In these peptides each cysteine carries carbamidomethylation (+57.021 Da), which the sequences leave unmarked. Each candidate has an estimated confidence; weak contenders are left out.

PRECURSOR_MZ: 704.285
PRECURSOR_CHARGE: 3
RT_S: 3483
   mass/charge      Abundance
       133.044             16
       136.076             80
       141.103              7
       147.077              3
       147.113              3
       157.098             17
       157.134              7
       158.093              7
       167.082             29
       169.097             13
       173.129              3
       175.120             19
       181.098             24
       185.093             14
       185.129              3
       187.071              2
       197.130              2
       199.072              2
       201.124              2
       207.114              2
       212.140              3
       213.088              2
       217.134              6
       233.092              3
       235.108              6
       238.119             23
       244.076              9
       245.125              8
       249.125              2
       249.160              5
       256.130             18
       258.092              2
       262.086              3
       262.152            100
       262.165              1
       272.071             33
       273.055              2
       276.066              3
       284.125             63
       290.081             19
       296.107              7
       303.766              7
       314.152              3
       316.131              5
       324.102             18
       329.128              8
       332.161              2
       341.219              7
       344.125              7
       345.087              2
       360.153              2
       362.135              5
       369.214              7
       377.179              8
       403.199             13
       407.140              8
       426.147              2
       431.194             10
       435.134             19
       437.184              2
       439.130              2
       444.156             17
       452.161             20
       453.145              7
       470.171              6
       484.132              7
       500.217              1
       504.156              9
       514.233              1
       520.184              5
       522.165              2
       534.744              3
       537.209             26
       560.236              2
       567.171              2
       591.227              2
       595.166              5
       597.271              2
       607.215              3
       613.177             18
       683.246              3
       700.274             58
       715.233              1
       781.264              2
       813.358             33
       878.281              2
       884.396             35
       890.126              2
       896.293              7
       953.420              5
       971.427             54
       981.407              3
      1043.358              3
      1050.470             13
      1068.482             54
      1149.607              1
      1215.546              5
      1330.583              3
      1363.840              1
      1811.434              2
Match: ECYCPADFPSALYCDSR
How sure: very high, 99%
Elemental formula: C89H127N23O31S3; Monoisotopic mass: 2109.8230 Da; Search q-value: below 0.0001
Identified fragments:
  262.152 y2
  136.076 imm(Y)
  284.125 internal PAD
  700.274 y5
  1068.482 y9
  971.427 y8
  884.396 y7
  813.358 y6
  272.071 b2-H2O
  167.082 internal PS-H2O
  537.209 y4
  238.119 internal PSA-H2O
  290.081 b2
  435.134 b3-H2O
  175.120 y1
  256.130 internal PSA
  324.102 internal CY
  613.177 b4
  444.156 internal CPAD
  157.098 internal PS-CO
  133.044 imm(C(cam))
  185.093 internal PS
  1050.470 y9-H2O
  169.097 internal PA
  403.199 internal FPSA
  431.194 internal PADF
  329.128 internal CPA
  377.179 y3
  245.125 y2-NH3
  158.093 y1-NH3
  453.145 b3
  484.132 internal CYC
  896.293 b7
  157.134 internal AL-CO
  141.103 internal PA-CO
  296.107 internal CY-CO
  369.214 internal PSAL
  1215.546 y10
  520.184 y4-NH3
  953.420 y8-H2O
  595.166 b4-H2O
  185.129 internal AL
  1043.358 b8
  262.086 a2
  534.744 y9(2+)
  683.246 y5-NH3
  314.152 internal FPS-H2O
  276.066 internal CD
  1330.583 y11
  781.264 b6
  439.130 internal YCD
  360.153 y3-NH3
  258.092 internal CP
  878.281 b7-H2O
  437.184 internal LYC
  332.161 internal FPS
  187.071 internal AD

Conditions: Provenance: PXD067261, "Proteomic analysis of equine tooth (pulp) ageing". The sample material stems from Equus caballus. The sample: material: dental pulp of cheek tooth; extract: guanidine hydrochloride extract. The peptides result from digestion with trypsin. The experiment used Q Exactive HF as its mass spectrometer.